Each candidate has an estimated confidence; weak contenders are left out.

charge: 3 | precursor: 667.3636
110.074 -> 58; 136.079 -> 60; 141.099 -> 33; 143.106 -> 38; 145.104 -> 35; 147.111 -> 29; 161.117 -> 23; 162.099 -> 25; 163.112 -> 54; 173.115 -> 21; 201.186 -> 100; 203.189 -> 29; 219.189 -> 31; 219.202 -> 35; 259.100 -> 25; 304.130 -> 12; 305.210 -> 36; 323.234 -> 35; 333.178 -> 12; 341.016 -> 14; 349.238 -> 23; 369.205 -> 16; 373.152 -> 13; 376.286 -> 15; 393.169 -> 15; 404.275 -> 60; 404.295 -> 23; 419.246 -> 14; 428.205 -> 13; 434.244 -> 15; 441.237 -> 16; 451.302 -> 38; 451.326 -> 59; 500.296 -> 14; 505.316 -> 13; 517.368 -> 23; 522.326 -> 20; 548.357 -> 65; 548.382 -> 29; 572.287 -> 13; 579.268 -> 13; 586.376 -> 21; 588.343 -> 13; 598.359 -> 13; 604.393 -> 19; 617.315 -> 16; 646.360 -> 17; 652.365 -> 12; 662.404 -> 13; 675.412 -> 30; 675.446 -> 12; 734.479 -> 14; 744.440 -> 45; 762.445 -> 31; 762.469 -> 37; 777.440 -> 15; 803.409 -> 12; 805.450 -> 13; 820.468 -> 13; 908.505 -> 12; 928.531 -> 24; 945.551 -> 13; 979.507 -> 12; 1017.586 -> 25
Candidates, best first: {"(itraq8)-VLSASPSAYSANPK(itraq8)": "confident"}
PTMs: an iTRAQ 8-plex tag on the N-terminus and an iTRAQ 8-plex tag on K14
Formula: C75[13C]14H146N22[15N]2O27
Error: -25.5 ppm
Bonds covered: 9 of 13
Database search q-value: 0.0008
Organism: Arachis hypogaea
Order taken from the database: P6-A8, S10-A11, N12-P13
Annotated peaks:
- b1, 404.275
- y1, 451.326
- b5, 762.469
- tag ion, 305.210
- b8, 1017.586
- b7-H2O, 928.531
- b2, 517.368
- b3-H2O, 586.376
- b3, 604.393
- a1, 376.286
- y3, 662.404
- y5, 820.468
- b4, 675.446

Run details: Sample species: Arachis hypogaea. Sample conditions: run type: fraction series; material: shell; extract: high-pH reversed-phase peptide fraction; itraq channels: mixed treatment conditions. Proteins were subjected to digestion with trypsin. Instrument | TripleTOF 5600.